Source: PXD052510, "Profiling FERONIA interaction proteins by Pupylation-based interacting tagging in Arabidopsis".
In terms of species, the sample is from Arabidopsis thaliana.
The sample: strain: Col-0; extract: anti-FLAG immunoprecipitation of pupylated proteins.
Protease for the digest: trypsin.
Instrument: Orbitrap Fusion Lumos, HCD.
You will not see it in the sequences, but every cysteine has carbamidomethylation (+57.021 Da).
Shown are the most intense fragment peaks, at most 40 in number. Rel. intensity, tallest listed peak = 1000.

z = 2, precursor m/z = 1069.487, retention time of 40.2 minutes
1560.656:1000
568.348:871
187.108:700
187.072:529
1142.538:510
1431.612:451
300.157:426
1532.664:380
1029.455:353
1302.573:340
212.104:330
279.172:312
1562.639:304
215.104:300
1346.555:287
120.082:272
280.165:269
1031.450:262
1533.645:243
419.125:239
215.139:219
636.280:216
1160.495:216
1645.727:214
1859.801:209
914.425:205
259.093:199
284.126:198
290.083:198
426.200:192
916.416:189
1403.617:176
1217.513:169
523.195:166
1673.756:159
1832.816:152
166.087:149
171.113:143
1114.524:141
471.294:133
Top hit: DVGEEDLRDLCEEIGEIF
Certainty: near certain, 99%
Modifications: only the fixed ones
Molecular formula: C90H140N22O36S
Calculated mass: 2136.9521 Da
Explained intensity: 60%
Observed mass: 2136.959 Da
Fragment assignments:
1560.656:1000 "b13"
568.348:871 "unknown"
187.108:700 "a2"
187.072:529 "internal GE"
1142.538:510 "b10"
1431.612:451 "b12"
300.157:426 "internal EIG"
1532.664:380 "a13"
1029.455:353 "b9"
1302.573:340 "b11"
212.104:330 "unknown"
279.172:312 "y2"
1562.639:304 "unknown"
215.104:300 "b2"
1346.555:287 "unknown"
120.082:272 "F immonium"
280.165:269 "unknown"
1031.450:262 "unknown"
1533.645:243 "unknown"
419.125:239 "internal CEE"
215.139:219 "unknown"
636.280:216 "unknown"
1160.495:216 "unknown"
1645.727:214 "unknown"
1859.801:209 "b16"
914.425:205 "b8"
259.093:199 "internal EE"
284.126:198 "unknown"
290.083:198 "internal CE"
426.200:192 "unknown"
916.416:189 "unknown"
1403.617:176 "a12"
1217.513:169 "unknown"
523.195:166 "unknown"
1673.756:159 "b14"
1832.816:152 "unknown"
166.087:149 "y1"
171.113:143 "internal IG"
1114.524:141 "unknown"
471.294:133 "unknown"